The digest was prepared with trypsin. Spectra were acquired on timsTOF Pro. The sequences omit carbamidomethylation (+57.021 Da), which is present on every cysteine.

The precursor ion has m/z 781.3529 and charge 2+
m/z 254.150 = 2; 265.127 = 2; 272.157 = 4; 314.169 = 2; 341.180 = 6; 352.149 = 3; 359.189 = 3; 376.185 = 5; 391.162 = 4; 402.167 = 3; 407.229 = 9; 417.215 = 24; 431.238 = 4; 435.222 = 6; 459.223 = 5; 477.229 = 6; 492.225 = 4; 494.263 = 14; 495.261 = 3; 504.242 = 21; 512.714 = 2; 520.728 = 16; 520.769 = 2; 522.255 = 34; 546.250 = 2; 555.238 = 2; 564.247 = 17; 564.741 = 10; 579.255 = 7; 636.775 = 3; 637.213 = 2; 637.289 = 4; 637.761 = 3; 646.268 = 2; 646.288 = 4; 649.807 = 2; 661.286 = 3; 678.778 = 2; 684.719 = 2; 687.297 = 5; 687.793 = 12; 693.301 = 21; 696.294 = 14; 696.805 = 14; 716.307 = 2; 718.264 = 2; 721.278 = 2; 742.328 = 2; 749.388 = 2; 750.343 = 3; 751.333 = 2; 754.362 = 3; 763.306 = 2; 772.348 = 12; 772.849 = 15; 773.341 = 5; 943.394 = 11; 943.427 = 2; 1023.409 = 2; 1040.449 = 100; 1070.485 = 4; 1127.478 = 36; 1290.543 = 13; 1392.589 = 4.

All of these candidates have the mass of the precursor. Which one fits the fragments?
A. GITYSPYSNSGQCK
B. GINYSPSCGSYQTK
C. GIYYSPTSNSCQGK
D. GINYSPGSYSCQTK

Option: A; peptide: GITYSPYSNSGQCK.

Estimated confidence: 99%
Identified fragments:
- 1040.449: y9
- 1127.478: y10
- 522.255: b5
- 417.215: b4-18
- 504.242: b5-18
- 693.301: y6
- 564.247: y10^2
- 520.728: y9^2
- 772.849: precursor-17^2
- 696.294: y12^2
- 494.263: a5
- 1290.543: y11
- 772.348: precursor-18^2
- 687.793: y12-17^2
- 943.394: y8
- 407.229: a4
- 579.255: y5
- 435.222: b4
- 687.297: y12-18^2
- 1070.485: b10
- 492.225: y4
- 272.157: b3
- 352.149: int. TYS
- 636.775: y11-18^2
- 1023.409: y9-17
- 763.306: y7-17
- 254.150: b3-18
- 555.238: y10-18^2